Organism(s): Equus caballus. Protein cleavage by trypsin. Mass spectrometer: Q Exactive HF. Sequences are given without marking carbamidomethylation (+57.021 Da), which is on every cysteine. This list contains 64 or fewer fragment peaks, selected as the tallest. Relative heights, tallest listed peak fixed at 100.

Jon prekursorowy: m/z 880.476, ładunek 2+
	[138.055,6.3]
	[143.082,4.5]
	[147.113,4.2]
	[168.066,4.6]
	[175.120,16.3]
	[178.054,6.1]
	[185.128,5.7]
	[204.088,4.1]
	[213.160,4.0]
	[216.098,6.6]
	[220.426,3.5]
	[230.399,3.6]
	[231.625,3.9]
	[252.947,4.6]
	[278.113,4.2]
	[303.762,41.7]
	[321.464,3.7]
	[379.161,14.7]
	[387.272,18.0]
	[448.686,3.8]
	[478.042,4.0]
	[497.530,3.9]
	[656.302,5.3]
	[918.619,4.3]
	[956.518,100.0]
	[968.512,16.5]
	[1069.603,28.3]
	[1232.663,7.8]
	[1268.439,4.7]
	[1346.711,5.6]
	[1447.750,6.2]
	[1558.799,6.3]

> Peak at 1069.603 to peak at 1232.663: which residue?
The separation is 163.060, consistent with tyrosine (Y) at residue mass 163.063.

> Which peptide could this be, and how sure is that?
1) IAQTNYIPTQQDVLR	0.99

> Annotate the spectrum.
956.52 -> y8+; 1069.60 -> y9+; 387.27 -> y3+; 175.12 -> y1+; 379.16 -> int. TNY; 1232.66 -> y10+; 216.10 -> int. TN; 1558.80 -> y13-NH3+; 1447.75 -> y12+; 185.13 -> b2+; 1346.71 -> y11+; 278.11 -> int. NY; 213.16 -> int. VL

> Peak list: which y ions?
y1, y3, y8, y9, y10, y11 and y12.

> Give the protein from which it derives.
Guanine nucleotide-binding protein G(i) subunit alpha-1 (GNAI1, F7C7W3), residues 162 to 176.